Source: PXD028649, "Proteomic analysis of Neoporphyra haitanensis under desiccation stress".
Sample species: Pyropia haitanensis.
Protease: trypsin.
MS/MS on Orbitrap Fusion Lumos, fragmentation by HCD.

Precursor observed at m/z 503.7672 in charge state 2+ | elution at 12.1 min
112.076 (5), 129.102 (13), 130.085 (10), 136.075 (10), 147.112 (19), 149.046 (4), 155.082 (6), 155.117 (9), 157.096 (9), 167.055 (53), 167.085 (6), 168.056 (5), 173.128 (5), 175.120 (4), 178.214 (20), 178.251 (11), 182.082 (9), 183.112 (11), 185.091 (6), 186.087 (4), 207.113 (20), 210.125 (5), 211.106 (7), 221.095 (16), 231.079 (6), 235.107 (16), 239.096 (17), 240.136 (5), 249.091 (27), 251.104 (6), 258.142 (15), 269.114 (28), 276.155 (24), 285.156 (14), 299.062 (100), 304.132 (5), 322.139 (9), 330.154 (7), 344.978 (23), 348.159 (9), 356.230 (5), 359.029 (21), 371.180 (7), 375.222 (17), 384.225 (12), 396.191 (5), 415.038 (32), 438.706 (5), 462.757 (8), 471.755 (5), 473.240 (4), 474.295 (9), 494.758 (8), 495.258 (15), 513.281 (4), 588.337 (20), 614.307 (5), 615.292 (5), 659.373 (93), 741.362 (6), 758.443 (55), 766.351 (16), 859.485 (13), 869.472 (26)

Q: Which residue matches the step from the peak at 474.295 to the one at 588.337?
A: The gap equals 114.042 and corresponds to asparagine (N), which has a residue mass of 114.043.

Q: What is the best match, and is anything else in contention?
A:
1. M[Oxidation]TVANVVEK [0.99]

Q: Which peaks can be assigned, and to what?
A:
y1-H2O 129.102
y1-NH3 130.085
y1 147.112
b2-CH4SO 185.091
a2 221.095
b2-H2O 231.079
b2 249.091
y2-H2O 258.142
y2 276.155
internal VAN 285.156
b3-H2O 330.154
b3 348.159
y3 375.222
internal VANV 384.225
y4 474.295
precursor-H2O^2+ 494.758
precursor-NH3^2+ 495.258
y5 588.337
y6 659.373
y7 758.443
y8 859.485